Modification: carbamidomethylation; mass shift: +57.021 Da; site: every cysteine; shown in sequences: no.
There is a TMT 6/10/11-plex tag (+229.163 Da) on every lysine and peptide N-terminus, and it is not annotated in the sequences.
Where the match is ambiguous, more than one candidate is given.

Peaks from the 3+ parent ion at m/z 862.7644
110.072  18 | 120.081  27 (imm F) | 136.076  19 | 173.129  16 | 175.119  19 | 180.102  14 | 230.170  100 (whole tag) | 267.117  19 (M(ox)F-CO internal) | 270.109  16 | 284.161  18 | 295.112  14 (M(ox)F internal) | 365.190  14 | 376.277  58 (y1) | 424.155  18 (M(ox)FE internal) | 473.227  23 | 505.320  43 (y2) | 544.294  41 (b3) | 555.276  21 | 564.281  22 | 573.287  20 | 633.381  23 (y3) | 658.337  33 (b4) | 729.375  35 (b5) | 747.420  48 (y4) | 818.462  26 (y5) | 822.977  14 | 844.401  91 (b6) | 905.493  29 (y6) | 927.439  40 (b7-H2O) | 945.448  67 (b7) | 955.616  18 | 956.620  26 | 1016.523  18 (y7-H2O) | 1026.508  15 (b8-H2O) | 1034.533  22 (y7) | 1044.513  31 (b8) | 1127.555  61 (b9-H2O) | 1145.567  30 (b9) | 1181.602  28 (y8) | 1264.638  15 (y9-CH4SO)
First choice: AQDNADTVTIM(ox)FESANQEK (prob. 99%)
Modifications: oxidation on M11 | Mass error: +1.1 ppm | Matched intensity: 77% | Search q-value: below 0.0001 | Protein: Proliferating cell nuclear antigen (PCNA, P17917) | Residues: 92-110 | Species: Drosophila melanogaster | Neutral mass: 2585.271 Da | Residues whose order the peaks leave open: A1-D3, I10-M11

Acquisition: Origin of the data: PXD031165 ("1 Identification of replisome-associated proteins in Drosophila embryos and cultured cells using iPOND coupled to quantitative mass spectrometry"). The material is from Drosophila melanogaster. Conditions of this sample: extract: iPOND streptavidin pull-down of EdU-labelled nascent chromatin; multiplexed conditions: EdU pulse and thymidine chase replicates. Peptides were generated by digestion with trypsin. Fragmentation used: HCD.